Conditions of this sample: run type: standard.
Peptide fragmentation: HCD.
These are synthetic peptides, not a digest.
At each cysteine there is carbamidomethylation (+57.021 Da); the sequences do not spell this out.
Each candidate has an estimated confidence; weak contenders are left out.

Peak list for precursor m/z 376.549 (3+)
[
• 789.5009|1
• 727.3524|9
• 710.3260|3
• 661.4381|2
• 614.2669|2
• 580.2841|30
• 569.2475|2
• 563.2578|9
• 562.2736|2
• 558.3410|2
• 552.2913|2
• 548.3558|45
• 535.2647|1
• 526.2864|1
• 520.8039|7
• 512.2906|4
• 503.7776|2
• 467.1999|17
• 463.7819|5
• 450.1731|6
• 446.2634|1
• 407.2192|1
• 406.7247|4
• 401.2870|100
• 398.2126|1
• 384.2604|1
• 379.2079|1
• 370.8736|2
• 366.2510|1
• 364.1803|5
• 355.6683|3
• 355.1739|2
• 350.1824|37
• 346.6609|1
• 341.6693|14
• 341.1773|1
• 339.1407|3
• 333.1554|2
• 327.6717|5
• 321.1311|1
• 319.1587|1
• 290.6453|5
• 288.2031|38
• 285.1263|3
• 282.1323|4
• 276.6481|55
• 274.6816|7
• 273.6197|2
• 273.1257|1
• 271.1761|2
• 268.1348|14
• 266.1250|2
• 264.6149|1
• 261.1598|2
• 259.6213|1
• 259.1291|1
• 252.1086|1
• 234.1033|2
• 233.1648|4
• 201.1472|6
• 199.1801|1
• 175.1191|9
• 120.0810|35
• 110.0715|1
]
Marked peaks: 175.1191 = y1+ +R | 288.2031 = y2+ +I | 401.2870 = y3+ +L | 201.1472 = y3++ | 548.3558 = y4+ +F | 274.6816 = y4++ | 661.4381 = y5+ +L | 789.5009 = y6+ +Q | 463.7819 = y7++ +H | 520.8039 = y8++ +N | 339.1407 = b3+ +SNH | 467.1999 = b4+ +Q | 234.1033 = b4++ | 580.2841 = b5+ +L | 290.6453 = b5++ | 727.3524 = b6+ +F | 364.1803 = b6++ | 271.1761 = y2-NH3+ | 384.2604 = y3-NH3+ | 512.2906 = y8-NH3++ | 321.1311 = b3-H2O+ | 450.1731 = b4-NH3+ | 562.2736 = b5-H2O+ | 563.2578 = b5-NH3+ | 282.1323 = b5-NH3++ | 710.3260 = b6-NH3+ | 355.1739 = b6-H2O++ | 355.6683 = b6-NH3++ | 552.2913 = a5+ | 370.8736 = p-NH3+++ | 233.1648 = internal LF-CO | 252.1086 = internal NH | 261.1598 = internal LF | 266.1250 = internal HQ | 379.2079 = internal HQL | 110.0715 = imm H | 120.0810 = imm F
Suggested sequence: SNHQLFLIR
Est. probability: 0.99
PTMs: none
Molecular formula: C51H82N16O13
Explained intensity: 70%
Backbone bonds with an ion: 8 of 8
Neutral mass: 1126.625 Da
Order not fixed by the main ion series: none